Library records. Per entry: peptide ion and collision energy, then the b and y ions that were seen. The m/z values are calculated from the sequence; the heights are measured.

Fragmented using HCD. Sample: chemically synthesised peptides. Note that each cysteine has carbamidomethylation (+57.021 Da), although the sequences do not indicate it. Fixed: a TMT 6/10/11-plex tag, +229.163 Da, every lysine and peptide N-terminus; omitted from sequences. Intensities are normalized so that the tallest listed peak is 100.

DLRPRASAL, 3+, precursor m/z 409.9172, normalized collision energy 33
132.1019 : 10% "y1"
203.1390 : 3% "y2"
307.6948 : 5% "b3^2"
345.1971 : 95% "b1"
385.7352 : 56% "y7^2"
434.2717 : 1% "b5^2"
442.2773 : 100% "y8^2"
458.2812 : 2% "b2"
517.3093 : 1% "y5"
614.3621 : 12% "y6"

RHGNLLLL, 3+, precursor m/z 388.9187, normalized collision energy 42
132.1019 : 17% "y1"
245.1860 : 2% "y2"
262.1688 : 2% "b2^2"
290.6795 : 6% "b3^2"
347.7010 : 64% "b4^2"
386.2713 : 5% "b1"
390.2423 : 100% "y7^2"
404.2430 : 12% "b5^2"
460.7850 : 2% "b6^2"
694.3946 : 15% "b4"
779.4774 : 13% "y7"
807.4787 : 3% "b5"

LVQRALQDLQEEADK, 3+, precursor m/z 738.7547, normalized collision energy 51
343.2543 : 100% "b1"
346.1948 : 1% "y4^2"
363.7448 : 16% "b4^2"
376.2757 : 79% "y1"
399.2634 : 4% "b5^2"
442.3227 : 84% "b2"
455.8054 : 3% "b6^2"
491.3027 : 17% "y2"
519.8347 : 9% "b7^2"
562.3398 : 19% "y3"
570.3813 : 41% "b3"
577.3481 : 42% "b8^2"
633.8902 : 2% "b9^2"
691.3824 : 7% "y4"
697.9195 : 3% "b10^2"
726.4824 : 7% "b4"
762.4408 : 1% "b11^2"
797.5195 : 2% "b5"
820.4250 : 4% "y5"
910.6036 : 5% "b6"
948.4836 : 2% "y6"
1038.6621 : 2% "b7"
1061.5676 : 1% "y7"
1153.6891 : 15% "b8"

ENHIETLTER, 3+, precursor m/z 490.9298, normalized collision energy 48
175.1190 : 39% "y1"
304.1616 : 5% "y2"
305.6609 : 8% "b3^2"
359.2128 : 56% "b1"
405.2092 : 5% "y3"
426.7243 : 3% "b5^2"
473.2557 : 100% "b2"
518.2933 : 5% "y4"
584.3140 : 2% "b8^2"
610.3146 : 22% "b3"
619.3409 : 13% "y5"
748.3835 : 13% "y6"

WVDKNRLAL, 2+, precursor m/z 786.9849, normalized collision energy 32
416.2495 : 30% "b1"
472.3242 : 100% "y4"
515.3179 : 16% "b2"
529.8296 : 5% "y7^2"
586.3671 : 7% "y5"
629.3770 : 48% "b6^2"
630.3448 : 83% "b3"
685.9191 : 19% "b7^2"
721.4376 : 39% "b8^2"
943.6250 : 68% "y6"
1058.6520 : 16% "y7"
1157.7203 : 22% "y8"

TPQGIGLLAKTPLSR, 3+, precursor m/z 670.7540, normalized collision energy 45
175.1190 : 54% "y1"
262.1510 : 12% "y2"
331.2179 : 100% "b1"
375.2350 : 2% "y3"
465.8003 : 3% "y6^2"
472.2878 : 48% "y4"
501.3189 : 7% "y7^2"
556.3292 : 23% "b3"
557.8609 : 7% "y8^2"
573.3355 : 20% "y5"
613.3507 : 68% "b4"
642.9137 : 11% "y10^2"
699.4557 : 7% "y11^2"
719.4633 : 7% "b10^2"
726.4348 : 18% "b5"
727.9664 : 11% "y12^2"
769.9872 : 3% "b11^2"
783.4562 : 59% "b6"
791.9957 : 6% "y13^2"
818.5135 : 2% "b12^2"
840.5221 : 20% "y14^2"
896.5403 : 19% "b7"
918.5716 : 3% "b14^2"
930.5934 : 14% "y6"
1001.6305 : 27% "y7"
1009.6243 : 8% "b8"
1080.6615 : 7% "b9"
1114.7146 : 22% "y8"
1227.7986 : 8% "y9"
1284.8201 : 36% "y10"
1397.9042 : 6% "y11"
1437.9193 : 4% "b10"
1454.9257 : 17% "y12"
1582.9843 : 5% "y13"